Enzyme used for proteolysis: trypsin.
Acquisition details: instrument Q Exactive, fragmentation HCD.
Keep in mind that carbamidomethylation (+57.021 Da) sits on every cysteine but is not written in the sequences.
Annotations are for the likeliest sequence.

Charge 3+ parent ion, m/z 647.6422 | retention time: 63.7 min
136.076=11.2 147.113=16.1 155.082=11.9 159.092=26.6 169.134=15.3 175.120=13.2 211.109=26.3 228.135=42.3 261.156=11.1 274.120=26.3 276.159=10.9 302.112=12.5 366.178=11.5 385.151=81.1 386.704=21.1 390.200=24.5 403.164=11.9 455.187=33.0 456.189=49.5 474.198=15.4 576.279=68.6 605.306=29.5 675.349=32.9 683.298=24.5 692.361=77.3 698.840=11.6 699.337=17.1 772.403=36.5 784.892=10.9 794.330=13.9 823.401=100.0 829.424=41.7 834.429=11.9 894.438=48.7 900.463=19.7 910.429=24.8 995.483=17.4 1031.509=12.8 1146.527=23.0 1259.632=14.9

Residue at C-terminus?
K, that is, lysine.

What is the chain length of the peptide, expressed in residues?
It has 16 residues.

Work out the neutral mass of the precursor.
Result 1939.905 Da; calc: (m/z − 1.00728) × 3.

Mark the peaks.
147.113 y1, 155.082 int GP, 159.092 imm(W), 211.109 b2-NH3, 228.135 b2, 276.159 y2, 366.178 int HID, 386.704 y6(2+), 390.200 y3, 455.187 int WMH, 576.279 y4, 675.349 y5, 698.840 y12(2+), 699.337 y12(2+) isotope, 772.403 y6, 829.424 y7, 900.463 y8, 910.429 b7, 1031.509 y9, 1146.527 y10

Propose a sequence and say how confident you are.
VQWMHIDMAGPVWNEK, probability 99%

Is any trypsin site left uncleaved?
No.

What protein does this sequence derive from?
Leucine aminopeptidase 1 (LAP1, P30184, Arabidopsis thaliana), residues 483 to 498 (not unique: other genes encoding it, 3).

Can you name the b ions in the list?
b2 and b7.

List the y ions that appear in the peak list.
y1, y2, y3, y4, y5, y6, y7, y8, y9, y10 and y12.